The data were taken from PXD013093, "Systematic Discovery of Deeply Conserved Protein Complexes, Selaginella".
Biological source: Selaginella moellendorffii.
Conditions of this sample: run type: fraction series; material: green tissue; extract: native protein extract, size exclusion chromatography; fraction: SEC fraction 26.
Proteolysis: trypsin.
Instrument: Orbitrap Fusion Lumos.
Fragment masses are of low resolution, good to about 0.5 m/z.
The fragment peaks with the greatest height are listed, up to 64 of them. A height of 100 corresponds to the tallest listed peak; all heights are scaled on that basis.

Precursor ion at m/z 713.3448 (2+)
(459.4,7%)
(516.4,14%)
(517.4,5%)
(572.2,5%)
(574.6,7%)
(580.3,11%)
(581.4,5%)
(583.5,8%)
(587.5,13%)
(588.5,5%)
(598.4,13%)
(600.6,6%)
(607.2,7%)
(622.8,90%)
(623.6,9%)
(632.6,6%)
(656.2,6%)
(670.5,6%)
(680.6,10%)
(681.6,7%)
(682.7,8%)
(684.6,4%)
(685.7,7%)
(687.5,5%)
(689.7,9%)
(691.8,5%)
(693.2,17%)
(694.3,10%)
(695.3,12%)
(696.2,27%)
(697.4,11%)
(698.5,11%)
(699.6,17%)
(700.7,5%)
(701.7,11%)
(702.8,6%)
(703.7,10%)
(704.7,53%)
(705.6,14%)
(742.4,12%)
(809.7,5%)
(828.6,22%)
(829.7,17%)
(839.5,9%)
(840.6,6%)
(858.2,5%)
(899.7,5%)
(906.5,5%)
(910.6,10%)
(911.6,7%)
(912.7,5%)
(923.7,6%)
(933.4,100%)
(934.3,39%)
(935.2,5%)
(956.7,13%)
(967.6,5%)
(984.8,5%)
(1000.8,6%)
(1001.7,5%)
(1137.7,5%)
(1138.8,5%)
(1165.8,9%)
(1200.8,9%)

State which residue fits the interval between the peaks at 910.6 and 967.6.
With a residue mass of 57.0, glycine (G) matches the gap of 57.0.

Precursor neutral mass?
It is 1424.675 Da, since (m/z − 1.00728) × 2 gives that value.

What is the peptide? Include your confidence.
DYM(ox)TALQAGGLNR [high, 99%]

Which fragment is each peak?
- y4, 459.4
- y5, 516.4
- y6, 587.5
- y8, 828.6
- y9, 899.7
- y10, 1000.8
- b5, 598.4
- b7, 839.5
- b8, 910.6
- b9, 967.6
- b11, 1137.7
- b5-H2O, 580.3
- precursor-H2O^2, 704.7
- y5 isotope, 517.4
- b5-H2O isotope, 581.4
- y6 isotope, 588.5
- b7 isotope, 840.6
- b8 isotope, 911.6
- y10 isotope, 1001.7

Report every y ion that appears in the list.
y4, y5, y6, y8, y9 and y10.

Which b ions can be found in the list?
b5, b7, b8, b9 and b11.